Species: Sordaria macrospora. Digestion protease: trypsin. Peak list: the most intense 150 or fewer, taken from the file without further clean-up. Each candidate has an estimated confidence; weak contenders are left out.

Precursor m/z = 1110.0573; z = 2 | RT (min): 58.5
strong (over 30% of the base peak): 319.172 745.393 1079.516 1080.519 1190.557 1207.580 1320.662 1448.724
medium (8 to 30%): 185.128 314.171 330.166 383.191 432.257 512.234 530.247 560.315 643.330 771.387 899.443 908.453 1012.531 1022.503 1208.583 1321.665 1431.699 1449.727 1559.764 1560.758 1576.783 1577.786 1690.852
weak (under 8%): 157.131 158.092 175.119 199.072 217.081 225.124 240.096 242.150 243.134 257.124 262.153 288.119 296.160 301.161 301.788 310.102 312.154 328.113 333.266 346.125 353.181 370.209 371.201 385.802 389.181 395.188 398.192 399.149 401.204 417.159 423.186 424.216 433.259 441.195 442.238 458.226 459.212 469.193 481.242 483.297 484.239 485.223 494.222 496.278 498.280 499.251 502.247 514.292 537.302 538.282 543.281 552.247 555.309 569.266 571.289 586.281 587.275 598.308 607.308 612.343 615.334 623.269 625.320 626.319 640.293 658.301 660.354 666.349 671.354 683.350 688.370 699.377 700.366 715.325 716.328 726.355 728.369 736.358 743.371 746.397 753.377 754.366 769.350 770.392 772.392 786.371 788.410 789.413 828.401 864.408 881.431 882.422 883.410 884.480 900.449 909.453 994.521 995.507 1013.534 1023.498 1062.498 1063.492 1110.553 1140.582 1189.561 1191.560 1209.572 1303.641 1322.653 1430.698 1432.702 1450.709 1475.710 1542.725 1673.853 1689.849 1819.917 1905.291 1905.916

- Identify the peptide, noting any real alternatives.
  1) ALESELQQIQGNYGQQIGSR: 99%

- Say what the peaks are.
  - 157.131: a2
- 158.092: y1-17
- 175.119: y1
- 185.128: b2
- 199.072: internal ES-18
- 217.081: internal ES
- 225.124: internal LE-18
- 242.150: internal LQ
- 243.134: internal LE
- 257.124: internal QQ
- 262.153: y2
- 296.160: b3-18
- 301.161: y3-18
- 312.154: internal LES-18
- 314.171: b3
- 319.172: y3
- 328.113: internal ESE-18
- 330.166: internal LES
- 346.125: internal ESE
- 370.209: internal LQQ
- 383.191: b4-18
- 401.204: b4
- 432.257: y4
- 433.259: y4 isotope
- 458.226: internal SELQ
- 499.251: internal ELQQ
- 502.247: a5
- 512.234: b5-18
- 530.247: b5
- 543.281: y5-17
- 560.315: y5
- 615.334: a6
- 625.320: b6-18
- 626.319: b6-18 isotope
- 643.330: b6
- 671.354: y6-17
- 688.370: y6
- 728.369: y7-17
- 745.393: y7
- 746.397: y7 isotope
- 753.377: b7-18
- 754.366: b7-17
- 771.387: b7
- 772.392: b7 isotope
- 881.431: b8-18
- 882.422: b8-17
- 899.443: b8
- 900.449: b8 isotope
- 908.453: y8
- 909.453: y8 isotope
- 994.521: b9-18
- 995.507: b9-17
- 1012.531: b9
- 1013.534: b9 isotope
- 1022.503: y9
- 1023.498: y9 isotope
- 1062.498: y10-17
- 1079.516: y10
- 1080.519: y10 isotope
- 1140.582: b10
- 1189.561: y11-18
- 1190.557: y11-17
- 1191.560: y11-17 isotope
- 1207.580: y11
- 1208.583: y11 isotope
- 1303.641: y12-17
- 1320.662: y12
- 1321.665: y12 isotope
- 1430.698: y13-18
- 1431.699: y13-17
- 1432.702: y13-17 isotope
- 1448.724: y13
- 1449.727: y13 isotope
- 1559.764: y14-17
- 1560.758: y14-17 isotope
- 1576.783: y14
- 1577.786: y14 isotope
- 1689.849: y15

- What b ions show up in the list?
  b2, b3, b4, b5, b6, b7, b8, b9 and b10.